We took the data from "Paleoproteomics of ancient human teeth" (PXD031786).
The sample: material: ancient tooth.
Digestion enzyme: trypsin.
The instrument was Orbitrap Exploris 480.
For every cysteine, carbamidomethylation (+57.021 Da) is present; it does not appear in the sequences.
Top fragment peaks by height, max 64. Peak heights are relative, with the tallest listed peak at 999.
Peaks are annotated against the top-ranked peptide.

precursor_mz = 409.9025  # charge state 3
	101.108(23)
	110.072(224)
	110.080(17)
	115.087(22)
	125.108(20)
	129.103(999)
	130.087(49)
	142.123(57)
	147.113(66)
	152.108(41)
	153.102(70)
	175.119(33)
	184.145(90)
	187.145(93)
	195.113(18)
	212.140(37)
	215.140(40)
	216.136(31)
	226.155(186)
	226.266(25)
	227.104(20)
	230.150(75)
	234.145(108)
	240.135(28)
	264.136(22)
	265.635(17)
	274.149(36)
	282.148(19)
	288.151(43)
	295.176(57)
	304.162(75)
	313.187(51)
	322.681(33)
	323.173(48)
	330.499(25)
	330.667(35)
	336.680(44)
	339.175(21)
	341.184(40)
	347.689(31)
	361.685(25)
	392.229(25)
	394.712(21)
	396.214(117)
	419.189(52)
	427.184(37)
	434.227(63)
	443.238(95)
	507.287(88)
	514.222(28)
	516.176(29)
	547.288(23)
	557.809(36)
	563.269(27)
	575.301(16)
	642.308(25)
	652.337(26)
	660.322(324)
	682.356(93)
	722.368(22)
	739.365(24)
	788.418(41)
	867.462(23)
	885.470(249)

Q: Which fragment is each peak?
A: {"147.113": "y1 +K", "234.145": "y2 +S", "434.227": "y4 +AE", "563.269": "y5 +Q[Deamidated]", "660.322": "y6 +P", "330.667": "y6^2", "788.418": "y7 +K", "394.712": "y7^2", "885.470": "y8 +P", "443.238": "y8^2", "507.287": "y9^2 +K", "557.809": "y10^2 +T", "215.140": "b2 +LT", "129.103": "y1-H2O", "130.087": "y1-NH3", "216.136": "y2-H2O", "642.308": "y6-H2O", "867.462": "y8-H2O", "187.145": "a2", "427.184": "int PQ[Deamidated]AE", "652.337": "int PKPQ[Deamidated]AE", "101.108": "immonium K"}

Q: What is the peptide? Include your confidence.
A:
1. LTKPKPQ[Deamidated]AESK | 99%

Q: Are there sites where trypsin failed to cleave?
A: The peptide contains none.

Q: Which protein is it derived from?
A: Pleiotrophin (PTN, P21246), residues 144 to 154.

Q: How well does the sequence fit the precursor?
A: The computed m/z is 409.9030; the error is therefore -1.1 ppm.

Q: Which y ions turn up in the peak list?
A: y1, y2, y4, y5, y6, y7, y8, y9 and y10.